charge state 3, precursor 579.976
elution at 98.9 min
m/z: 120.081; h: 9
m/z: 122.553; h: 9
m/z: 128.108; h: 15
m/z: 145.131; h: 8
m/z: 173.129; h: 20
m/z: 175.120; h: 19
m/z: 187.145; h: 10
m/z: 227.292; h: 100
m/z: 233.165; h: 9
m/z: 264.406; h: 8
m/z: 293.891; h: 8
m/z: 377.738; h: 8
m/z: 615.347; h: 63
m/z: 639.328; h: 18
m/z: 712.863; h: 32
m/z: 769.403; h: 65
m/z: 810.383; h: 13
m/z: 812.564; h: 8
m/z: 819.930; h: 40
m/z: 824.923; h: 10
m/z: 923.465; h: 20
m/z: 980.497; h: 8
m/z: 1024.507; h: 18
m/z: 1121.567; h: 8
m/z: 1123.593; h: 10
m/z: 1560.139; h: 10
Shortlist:
1) VTLFLNLANDPTIER with a sodium ion in place of a proton (+21.982 Da) (unlocalised) | 40%
Measured neutral mass: 1736.906 Da
Fragment ions:
m/z: 120.081; h: 9; ann: imm F
m/z: 122.553; h: 9; ann: ?
m/z: 128.108; h: 15; ann: ?
m/z: 145.131; h: 8; ann: ?
m/z: 173.129; h: 20; ann: a2
m/z: 175.120; h: 19; ann: y1
m/z: 187.145; h: 10; ann: ?
m/z: 227.292; h: 100; ann: ?
m/z: 233.165; h: 9; ann: ?
m/z: 264.406; h: 8; ann: ?
m/z: 293.891; h: 8; ann: ?
m/z: 377.738; h: 8; ann: ?
m/z: 615.347; h: 63; ann: y5
m/z: 639.328; h: 18; ann: y11++
m/z: 712.863; h: 32; ann: y12++
m/z: 769.403; h: 65; ann: y13++
m/z: 810.383; h: 13; ann: ?
m/z: 812.564; h: 8; ann: ?
m/z: 819.930; h: 40; ann: y14++
m/z: 824.923; h: 10; ann: ?
m/z: 923.465; h: 20; ann: ?
m/z: 980.497; h: 8; ann: ?
m/z: 1024.507; h: 18; ann: ?
m/z: 1121.567; h: 8; ann: ?
m/z: 1123.593; h: 10; ann: ?
m/z: 1560.139; h: 10; ann: ?

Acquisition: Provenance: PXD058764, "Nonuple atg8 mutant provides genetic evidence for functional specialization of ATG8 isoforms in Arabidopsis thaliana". organism=Arabidopsis thaliana. Sample details: strain: Col-0; material: seedlings, 7-day-old; extract: streptavidin pull-down of biotinylated proteins, on-bead trypsin digest. The proteins were cleaved with trypsin. Spectra were recorded on Orbitrap Exploris 480 using HCD fragmentation.